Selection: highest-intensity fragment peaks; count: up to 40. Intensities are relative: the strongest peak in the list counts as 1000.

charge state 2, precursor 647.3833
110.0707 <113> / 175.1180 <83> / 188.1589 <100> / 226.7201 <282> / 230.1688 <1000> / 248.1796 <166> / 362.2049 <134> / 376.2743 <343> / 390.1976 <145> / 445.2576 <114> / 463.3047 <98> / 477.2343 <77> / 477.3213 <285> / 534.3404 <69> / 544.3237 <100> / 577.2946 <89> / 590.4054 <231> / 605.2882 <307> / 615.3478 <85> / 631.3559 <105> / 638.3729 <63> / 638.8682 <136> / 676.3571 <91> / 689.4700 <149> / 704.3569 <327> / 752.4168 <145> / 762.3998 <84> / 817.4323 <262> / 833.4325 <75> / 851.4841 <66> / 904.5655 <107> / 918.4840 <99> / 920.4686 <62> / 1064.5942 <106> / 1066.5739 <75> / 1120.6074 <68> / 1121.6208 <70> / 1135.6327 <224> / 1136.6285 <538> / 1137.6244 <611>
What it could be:
1. [+229.1629]-C[+57.0215]SQVITK[+229.1629] (almost certain, 99%)
PTMs: a TMT 6/10/11-plex tag on the N-terminus, carbamidomethylation on C1 and a TMT 6/10/11-plex tag on K7
Calculated monoisotopic mass: 1292.7528 Da
Share of listed intensity explained: 53%
Taxon: Arabidopsis thaliana
Neutral mass: 1292.752 Da
Stretches of unproven order: none
Identified fragments:
376.2743: y1
477.3213: y2
590.4054: y3
689.4700: y4
904.5655: y6
390.1976: b1
477.2343: b2
605.2882: b3
704.3569: b4
817.4323: b5
918.4840: b6
362.2049: a1
577.2946: a3
676.3571: a4
638.3729: precursor-H2O++
638.8682: precursor-NH3++
230.1688: whole tag

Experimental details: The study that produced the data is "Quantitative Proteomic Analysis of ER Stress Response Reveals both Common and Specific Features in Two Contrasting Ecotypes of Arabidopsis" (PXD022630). The sample was obtained from Arabidopsis thaliana. The study compares the proteome response to endoplasmic reticulum stress, induced by tunicamycin, in seedlings of two Arabidopsis ecotypes (Col and Ler) differing in stress sensitivity, with a bzip28 bzip60 double mutant in the Col background as a further control. Untreated and treated seedlings were analysed in three biological replicates using TMT isobaric labelling, so each run holds a mix of conditions. Experimental condition: material: whole seedlings. The protein sample was treated with trypsin for digestion. The measurements used Q Exactive as the mass spectrometer and HCD for fragmentation.